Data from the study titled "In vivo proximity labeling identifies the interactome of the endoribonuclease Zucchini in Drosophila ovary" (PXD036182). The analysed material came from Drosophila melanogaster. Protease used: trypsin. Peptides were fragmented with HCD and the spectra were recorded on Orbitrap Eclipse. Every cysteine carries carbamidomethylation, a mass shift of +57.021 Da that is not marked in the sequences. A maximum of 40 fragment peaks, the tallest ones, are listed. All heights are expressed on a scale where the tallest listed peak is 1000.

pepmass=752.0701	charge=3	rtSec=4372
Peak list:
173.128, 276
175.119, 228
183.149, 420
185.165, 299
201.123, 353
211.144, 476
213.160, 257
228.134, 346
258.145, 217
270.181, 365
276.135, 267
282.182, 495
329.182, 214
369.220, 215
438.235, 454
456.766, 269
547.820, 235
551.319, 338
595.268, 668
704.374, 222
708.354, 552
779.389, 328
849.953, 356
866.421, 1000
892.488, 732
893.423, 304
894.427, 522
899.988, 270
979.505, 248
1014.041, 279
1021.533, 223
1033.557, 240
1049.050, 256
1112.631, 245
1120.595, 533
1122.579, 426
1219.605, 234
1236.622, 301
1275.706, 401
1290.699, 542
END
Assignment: AGVTQVLSRLSYISALGMMTR
ID confidence: 99%
Mods: none
Elemental formula: C97H168N28O29S2
Precursor mass error: -3.9 ppm
Explained intensity: 38%
Backbone bonds with an ion: 11 of 20
Protein: DNA-directed RNA polymerase III subunit RPC2 (Polr3B, P25167)
Protein positions: 441-461
Protein's organism: Drosophila melanogaster
Precursor neutral mass: 2253.188 Da
Labelled peaks: 866.42 y8; 595.27 y5; 708.35 y6; 1275.71 b12; 849.95 y15^2; 228.13 b3; 779.39 y7; 1014.04 y18^2; 456.77 b9^2; 979.51 y9; 1112.63 b11; 547.82 b11-H2O^2; 175.12 y1; 258.15 internal GVT; 329.18 b4